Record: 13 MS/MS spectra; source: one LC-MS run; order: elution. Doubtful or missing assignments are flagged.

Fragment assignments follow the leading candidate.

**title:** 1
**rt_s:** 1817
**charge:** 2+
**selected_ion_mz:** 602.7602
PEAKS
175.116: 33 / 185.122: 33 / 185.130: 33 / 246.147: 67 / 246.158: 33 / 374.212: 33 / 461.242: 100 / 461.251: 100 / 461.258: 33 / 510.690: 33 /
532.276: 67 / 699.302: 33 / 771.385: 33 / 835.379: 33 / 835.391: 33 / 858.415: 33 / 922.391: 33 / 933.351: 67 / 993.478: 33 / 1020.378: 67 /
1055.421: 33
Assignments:
175.12 y1
246.16 y2
374.21 y3
461.25 y4
532.28 y5
933.35 y8
1020.38 y9
510.69 y9²⁺
185.13 b2
835.38 y8-H3PO4
922.39 y9-H3PO4
Rank 1: IASSM(ox)S(ph)ASQAR (medium, 80%); else IASS(ph)M(ox)SASQAR (very low, 15%)
Positional isomers that this scan does not fully resolve.

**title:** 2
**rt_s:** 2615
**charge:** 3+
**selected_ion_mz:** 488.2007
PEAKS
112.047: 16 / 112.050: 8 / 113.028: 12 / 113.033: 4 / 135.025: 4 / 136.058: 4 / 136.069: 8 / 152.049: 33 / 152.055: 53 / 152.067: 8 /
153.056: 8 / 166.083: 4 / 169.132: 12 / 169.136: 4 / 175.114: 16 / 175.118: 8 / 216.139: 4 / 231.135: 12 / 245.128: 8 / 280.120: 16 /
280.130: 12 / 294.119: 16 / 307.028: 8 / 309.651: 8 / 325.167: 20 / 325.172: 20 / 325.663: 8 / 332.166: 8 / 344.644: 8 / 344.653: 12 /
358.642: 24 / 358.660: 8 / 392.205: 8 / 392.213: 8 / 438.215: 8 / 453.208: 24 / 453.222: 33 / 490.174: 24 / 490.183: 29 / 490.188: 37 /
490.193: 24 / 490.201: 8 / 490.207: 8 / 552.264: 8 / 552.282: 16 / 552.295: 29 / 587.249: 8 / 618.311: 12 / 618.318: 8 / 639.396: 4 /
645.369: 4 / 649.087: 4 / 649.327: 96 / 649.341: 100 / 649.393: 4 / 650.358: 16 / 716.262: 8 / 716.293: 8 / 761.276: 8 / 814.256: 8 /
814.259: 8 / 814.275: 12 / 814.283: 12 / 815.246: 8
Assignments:
175.12 y1
453.21 y3
649.33 y5
325.17 y5²⁺
438.22 y7²⁺
814.26 b6
490.18 b4-H3PO4
294.12 b5-H3PO4²⁺
358.64 b6-H3PO4²⁺
Rank 1: RS(ph)PS(ph)PEPVYDR (high, 99%)
Residues whose order the peaks leave open: R1-S4, P5-E6, P7-V8, Y9-D10

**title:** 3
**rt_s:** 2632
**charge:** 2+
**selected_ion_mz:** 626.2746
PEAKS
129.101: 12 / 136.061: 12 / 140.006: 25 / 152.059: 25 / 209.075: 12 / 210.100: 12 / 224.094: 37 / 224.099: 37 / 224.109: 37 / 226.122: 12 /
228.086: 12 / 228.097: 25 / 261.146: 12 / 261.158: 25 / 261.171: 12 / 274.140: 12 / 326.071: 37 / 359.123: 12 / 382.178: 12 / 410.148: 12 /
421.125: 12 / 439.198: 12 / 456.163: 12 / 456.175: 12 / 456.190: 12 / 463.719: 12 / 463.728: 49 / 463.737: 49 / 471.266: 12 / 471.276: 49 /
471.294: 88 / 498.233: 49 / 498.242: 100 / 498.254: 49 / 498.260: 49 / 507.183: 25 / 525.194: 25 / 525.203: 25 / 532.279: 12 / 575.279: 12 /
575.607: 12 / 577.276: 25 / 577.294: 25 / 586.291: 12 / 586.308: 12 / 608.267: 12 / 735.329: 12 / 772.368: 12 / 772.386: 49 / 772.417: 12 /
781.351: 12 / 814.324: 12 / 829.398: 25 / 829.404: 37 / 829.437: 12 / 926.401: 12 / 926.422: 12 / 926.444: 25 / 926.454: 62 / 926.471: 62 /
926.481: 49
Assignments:
261.16 y2
471.29 y4
586.31 y5
772.39 y7
829.40 y8
926.45 y9
463.74 y9²⁺
326.07 b3
129.10 y1-H2O
498.24 y10-H3PO4²⁺
228.10 b3-H3PO4
382.18 b5-H3PO4
439.20 b6-H3PO4
577.28 precursor-H3PO4²⁺
359.12 GGED internal
456.18 PGGED internal
Rank 1: SAS(ph)PGGEDPLNK (fairly high, 90%); else S(ph)ASPGGEDPLNK (very low, 10%)
Positional isomers that this scan does not fully resolve.
Residues whose order the peaks leave open: S1-S3, G6-E7, P9-L10, N11-K12

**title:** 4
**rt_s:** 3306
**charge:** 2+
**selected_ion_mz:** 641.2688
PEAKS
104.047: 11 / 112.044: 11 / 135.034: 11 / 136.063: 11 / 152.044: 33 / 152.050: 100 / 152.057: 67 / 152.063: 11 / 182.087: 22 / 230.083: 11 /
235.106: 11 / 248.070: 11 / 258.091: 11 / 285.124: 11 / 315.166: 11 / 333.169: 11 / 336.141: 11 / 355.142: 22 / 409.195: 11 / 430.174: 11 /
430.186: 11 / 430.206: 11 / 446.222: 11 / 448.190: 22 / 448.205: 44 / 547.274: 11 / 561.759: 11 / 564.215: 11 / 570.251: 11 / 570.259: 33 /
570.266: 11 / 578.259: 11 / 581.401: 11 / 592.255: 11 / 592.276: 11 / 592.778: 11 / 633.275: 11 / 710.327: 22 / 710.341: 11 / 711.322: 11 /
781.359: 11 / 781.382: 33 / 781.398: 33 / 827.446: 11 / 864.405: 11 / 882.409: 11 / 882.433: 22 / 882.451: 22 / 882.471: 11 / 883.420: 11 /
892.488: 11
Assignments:
448.21 y4
547.27 y5
710.34 y6
781.38 y7
882.41 y8
315.17 y3-H2O
430.19 y4-H2O
864.41 y8-H2O
592.28 precursor-H3PO4²⁺
592.78 precursor-H3PO4²⁺ 13C
Rank 1: T(ph)SMTAYVDEGK (medium, 65%); else TS(ph)MTAYVDEGK (very low, 30%)
Positional isomers that this scan does not fully resolve.

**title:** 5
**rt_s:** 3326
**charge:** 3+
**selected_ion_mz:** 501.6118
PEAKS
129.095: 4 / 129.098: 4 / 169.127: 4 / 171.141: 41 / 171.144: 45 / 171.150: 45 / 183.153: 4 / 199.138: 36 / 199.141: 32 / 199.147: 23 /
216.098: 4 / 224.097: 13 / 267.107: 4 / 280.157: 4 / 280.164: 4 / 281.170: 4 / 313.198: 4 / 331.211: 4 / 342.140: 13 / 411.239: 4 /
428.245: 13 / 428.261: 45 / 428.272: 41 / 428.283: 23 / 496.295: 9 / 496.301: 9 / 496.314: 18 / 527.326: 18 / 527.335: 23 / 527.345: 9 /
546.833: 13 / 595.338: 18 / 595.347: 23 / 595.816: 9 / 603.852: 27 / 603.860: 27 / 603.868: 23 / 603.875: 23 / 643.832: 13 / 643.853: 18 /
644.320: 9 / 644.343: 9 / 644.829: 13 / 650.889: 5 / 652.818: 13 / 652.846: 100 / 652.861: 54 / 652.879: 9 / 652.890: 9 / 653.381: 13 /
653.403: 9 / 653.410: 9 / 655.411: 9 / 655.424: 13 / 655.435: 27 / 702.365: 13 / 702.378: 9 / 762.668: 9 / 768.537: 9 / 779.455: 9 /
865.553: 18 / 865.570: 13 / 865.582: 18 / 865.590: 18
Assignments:
331.21 y3
428.26 y4
527.33 y5
655.42 y6
865.57 y8
595.82 y11²⁺
652.85 y12²⁺
702.38 y13²⁺
199.14 b2
313.20 y3-H2O
411.24 y4-NH3
496.30 y10-H3PO4²⁺
546.83 y11-H3PO4²⁺
603.85 y12-H3PO4²⁺
643.83 y12-H2O²⁺
644.32 y12-NH3²⁺
653.38 y13-H3PO4²⁺
171.15 a2
Rank 1: VVNTGS(ph)PIKVPVGR (fairly high, 90%); else VVNT(ph)GSPIKVPVGR (very low, 5%)
Positional isomers that this scan does not fully resolve.
Residues whose order the peaks leave open: T4-S6, P7-I8, V12-R14

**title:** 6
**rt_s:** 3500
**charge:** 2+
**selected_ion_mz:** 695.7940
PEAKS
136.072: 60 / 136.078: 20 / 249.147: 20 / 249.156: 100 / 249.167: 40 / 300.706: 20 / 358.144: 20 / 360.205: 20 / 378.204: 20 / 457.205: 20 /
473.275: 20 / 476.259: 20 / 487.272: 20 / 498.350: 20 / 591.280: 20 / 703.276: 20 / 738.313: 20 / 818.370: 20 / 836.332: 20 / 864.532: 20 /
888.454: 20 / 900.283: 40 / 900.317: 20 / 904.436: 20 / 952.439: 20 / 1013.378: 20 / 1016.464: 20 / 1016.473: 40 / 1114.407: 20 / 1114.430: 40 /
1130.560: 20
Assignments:
900.28 y6
1013.38 y7
1114.43 y8
378.20 b3
473.28 b4-H2O
249.16 a2
136.08 imm. Y
Rank 1: LYTLM(ox)DTY(ph)M(ox)K (medium, 65%); else LYTLM(ox)DT(ph)YM(ox)K (very low, 25%)
Positional isomers that this scan does not fully resolve.

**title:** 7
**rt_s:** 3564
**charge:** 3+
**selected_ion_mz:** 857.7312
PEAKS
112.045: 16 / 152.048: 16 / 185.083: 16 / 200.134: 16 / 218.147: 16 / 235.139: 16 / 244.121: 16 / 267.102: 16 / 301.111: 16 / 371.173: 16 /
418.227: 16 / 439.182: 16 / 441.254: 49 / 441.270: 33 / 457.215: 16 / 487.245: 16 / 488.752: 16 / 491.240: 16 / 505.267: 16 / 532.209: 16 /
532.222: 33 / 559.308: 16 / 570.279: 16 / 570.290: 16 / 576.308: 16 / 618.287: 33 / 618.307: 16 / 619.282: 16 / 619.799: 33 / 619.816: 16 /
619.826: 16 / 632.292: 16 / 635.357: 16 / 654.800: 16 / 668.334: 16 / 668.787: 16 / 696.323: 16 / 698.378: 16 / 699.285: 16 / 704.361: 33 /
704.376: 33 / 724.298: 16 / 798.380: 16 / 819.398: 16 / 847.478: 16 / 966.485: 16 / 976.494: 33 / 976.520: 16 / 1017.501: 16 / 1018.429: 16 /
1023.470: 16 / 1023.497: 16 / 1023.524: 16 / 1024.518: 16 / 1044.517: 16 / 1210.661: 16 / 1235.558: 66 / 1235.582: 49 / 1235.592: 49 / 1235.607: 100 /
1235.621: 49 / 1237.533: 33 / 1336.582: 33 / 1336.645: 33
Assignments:
218.15 y2
418.23 y4
505.27 y5
576.31 y6
704.36 y8
819.40 y9
1023.47 y11
1235.56 y13
618.29 y13²⁺
1237.53 b10
1336.58 b11
487.25 y5-H2O
441.25 b4-H3PO4
635.36 b6-H3PO4
976.49 b9-H3PO4
488.75 b9-H3PO4²⁺
570.28 b10-H3PO4²⁺
619.82 b11-H3PO4²⁺
668.33 b12-H3PO4²⁺
439.18 PPDE internal
532.21 PDGFD internal
Rank 1: SRKS(ph)PPPDEYVPDGFDGAASAEAK (low, 60%); else S(ph)RKSPPPDEYVPDGFDGAASAEAK (low, 40%)
Positional isomers that this scan does not fully resolve.

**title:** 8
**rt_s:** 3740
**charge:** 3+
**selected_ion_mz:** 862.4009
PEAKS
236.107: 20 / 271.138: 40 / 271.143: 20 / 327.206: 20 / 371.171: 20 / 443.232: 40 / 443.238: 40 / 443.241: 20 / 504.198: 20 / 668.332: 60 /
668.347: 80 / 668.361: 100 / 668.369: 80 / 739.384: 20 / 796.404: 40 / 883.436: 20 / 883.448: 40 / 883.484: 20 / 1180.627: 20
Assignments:
443.24 y5
668.35 y8
739.38 y9
796.40 y10
883.44 y11
271.14 b3
Rank 1: AQALADSYGM(ox)VDS(ph)PSLSGAPGAPGGGR (very low, 35%); else AQALADSYGM(ox)VDSPS(ph)LSGAPGAPGGGR (very low, 20%); else AQALADSY(ph)GM(ox)VDSPSLSGAPGAPGGGR (very low, 20%); else AQALADS(ph)YGM(ox)VDSPSLSGAPGAPGGGR (very low, 10%)
Positional isomers that this scan does not fully resolve.

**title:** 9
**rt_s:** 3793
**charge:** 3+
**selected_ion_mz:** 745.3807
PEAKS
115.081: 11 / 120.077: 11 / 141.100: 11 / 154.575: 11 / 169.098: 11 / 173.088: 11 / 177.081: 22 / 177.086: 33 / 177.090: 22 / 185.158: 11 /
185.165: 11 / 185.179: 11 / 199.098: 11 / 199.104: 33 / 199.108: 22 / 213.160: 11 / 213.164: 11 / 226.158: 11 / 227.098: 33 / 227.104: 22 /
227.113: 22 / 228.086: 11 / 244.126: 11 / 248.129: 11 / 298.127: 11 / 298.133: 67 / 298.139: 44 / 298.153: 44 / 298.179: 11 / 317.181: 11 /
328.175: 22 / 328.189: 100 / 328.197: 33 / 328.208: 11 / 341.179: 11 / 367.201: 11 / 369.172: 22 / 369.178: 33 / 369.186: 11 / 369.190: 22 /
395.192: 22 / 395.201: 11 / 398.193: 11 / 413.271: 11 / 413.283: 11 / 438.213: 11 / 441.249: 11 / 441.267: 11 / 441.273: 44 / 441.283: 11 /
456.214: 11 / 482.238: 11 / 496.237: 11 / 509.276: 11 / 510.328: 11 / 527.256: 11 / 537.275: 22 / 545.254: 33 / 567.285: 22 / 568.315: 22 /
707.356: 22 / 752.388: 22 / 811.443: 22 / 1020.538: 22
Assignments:
177.09 y2
545.25 y6
213.16 b2
328.19 b3
441.27 b4
527.26 y6-H2O
752.39 b15-H2O²⁺
185.17 a2
298.14 APE internal
317.18 KST internal
369.18 APEA internal
395.19 PAPE internal
Rank 1: LVDLPKSTATSGVAT(ph)PAPEAASA (very low, 35%); else LVDLPKSTATS(ph)GVATPAPEAASA (very low, 5%); else LVDLPKSTAT(ph)SGVATPAPEAASA (very low, 5%); else LVDLPKS(ph)TATSGVATPAPEAASA (very low, 5%)
Positional isomers that this scan does not fully resolve.

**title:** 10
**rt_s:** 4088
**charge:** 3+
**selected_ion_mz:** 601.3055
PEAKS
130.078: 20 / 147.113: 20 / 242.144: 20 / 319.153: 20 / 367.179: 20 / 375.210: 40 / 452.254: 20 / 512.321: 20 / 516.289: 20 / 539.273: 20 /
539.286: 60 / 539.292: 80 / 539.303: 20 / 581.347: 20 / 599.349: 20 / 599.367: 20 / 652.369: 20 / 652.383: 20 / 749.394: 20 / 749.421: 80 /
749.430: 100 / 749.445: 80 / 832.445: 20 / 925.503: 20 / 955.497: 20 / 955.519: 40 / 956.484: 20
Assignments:
147.11 y1
452.25 y4
539.29 y5
652.37 y6
749.42 y7
375.21 y7²⁺
512.32 b5
599.35 b6
581.35 b6-H2O
652.38 b7-H2O
955.50 b10-H3PO4
Rank 1: KAQLASAS(ph)TDPLSSFAK (low, 50%); else KAQLASAST(ph)DPLSSFAK (very low, 25%); else KAQLAS(ph)ASTDPLSSFAK (very low, 10%)
Positional isomers that this scan does not fully resolve.

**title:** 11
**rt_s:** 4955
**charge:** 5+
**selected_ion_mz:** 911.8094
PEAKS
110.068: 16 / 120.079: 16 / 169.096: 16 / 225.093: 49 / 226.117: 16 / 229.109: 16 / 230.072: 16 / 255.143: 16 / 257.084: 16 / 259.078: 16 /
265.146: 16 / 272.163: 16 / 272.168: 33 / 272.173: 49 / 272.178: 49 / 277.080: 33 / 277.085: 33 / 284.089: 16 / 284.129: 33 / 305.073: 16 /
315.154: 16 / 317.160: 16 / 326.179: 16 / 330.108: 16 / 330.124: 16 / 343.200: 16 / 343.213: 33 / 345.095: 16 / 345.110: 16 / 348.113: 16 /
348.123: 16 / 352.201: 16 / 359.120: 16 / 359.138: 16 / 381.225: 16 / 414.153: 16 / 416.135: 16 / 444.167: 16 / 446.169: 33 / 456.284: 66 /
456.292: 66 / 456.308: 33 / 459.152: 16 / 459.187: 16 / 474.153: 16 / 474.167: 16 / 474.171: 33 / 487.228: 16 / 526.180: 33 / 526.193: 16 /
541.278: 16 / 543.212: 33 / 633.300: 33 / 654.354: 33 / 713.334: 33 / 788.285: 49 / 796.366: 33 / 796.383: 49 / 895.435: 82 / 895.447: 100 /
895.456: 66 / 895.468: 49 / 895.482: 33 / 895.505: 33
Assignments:
272.17 y2
343.21 y3
456.29 y4
713.33 y12²⁺
633.30 b6
317.16 b6²⁺
796.37 b7
895.45 b8
255.14 y2-NH3
326.18 y3-NH3
796.38 y14-H2O²⁺
272.16 TGL internal
348.12 EAM(ox) internal
120.08 imm. F
Rank 1: SHTGLHYVPS(ph)FNDFVSSANDDVEAM(ox)EALAQQQHDM(ox)DLAPR (very low, 30%); else SHTGLHYVPSFNDFVS(ph)SANDDVEAM(ox)EALAQQQHDM(ox)DLAPR (very low, 15%); else SHTGLHYVPSFNDFVSS(ph)ANDDVEAM(ox)EALAQQQHDM(ox)DLAPR (very low, 10%)
Positional isomers that this scan does not fully resolve.

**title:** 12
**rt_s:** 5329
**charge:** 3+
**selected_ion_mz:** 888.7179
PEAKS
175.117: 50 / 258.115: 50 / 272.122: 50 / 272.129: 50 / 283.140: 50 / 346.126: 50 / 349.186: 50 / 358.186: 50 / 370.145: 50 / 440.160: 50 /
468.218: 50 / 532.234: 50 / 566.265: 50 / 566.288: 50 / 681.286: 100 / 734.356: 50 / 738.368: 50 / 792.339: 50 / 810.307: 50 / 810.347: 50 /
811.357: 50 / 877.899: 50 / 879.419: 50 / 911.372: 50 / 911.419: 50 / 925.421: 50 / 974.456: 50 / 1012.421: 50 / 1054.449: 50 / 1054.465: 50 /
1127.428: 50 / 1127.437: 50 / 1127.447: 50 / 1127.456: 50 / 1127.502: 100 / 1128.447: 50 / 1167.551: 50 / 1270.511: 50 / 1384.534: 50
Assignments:
175.12 y1
566.27 y4
681.29 y5
911.37 y7
1012.42 y8
1127.45 y9
1384.53 y12
272.12 b3
532.23 b5
1054.45 b9
346.13 TED internal
1128.45 y9 13C
Rank 1: AAEIM(ox)EYTELLDAADTTEDEFDR (fairly high, 90%)
Residues whose order the peaks leave open: A1-E3, I4-M5, E6-E9, D12-A14, T17-E18, E20-D22

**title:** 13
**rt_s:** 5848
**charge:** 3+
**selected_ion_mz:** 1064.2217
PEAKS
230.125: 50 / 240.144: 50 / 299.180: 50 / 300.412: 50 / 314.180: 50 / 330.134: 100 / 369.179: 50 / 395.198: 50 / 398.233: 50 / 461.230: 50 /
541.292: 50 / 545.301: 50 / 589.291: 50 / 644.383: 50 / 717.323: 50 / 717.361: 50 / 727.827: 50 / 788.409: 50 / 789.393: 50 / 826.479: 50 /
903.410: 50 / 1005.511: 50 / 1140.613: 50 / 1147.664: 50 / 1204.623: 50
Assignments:
545.30 y6
644.38 y7
398.23 b4
1005.51 b11
314.18 y7-NH3²⁺
826.48 y9-CH4SO
788.41 b8-H2O
789.39 b8-NH3
Rank 1: VAINYASSAGAAEEVAAAVVAAGGEAM(ox)VVGANVGK (low, 60%)

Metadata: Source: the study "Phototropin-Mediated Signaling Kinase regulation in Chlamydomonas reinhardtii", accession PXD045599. Sampled organism(s): Chlamydomonas reinhardtii. Phosphoproteomics of Chlamydomonas reinhardtii wild type and phototropin mutant cells to find kinases in the phototropin signaling pathway. Cells were dark acclimated and then exposed to blue light. Digestion of the proteins employed trypsin. Measurements were performed with TripleTOF 5600 as the instrument.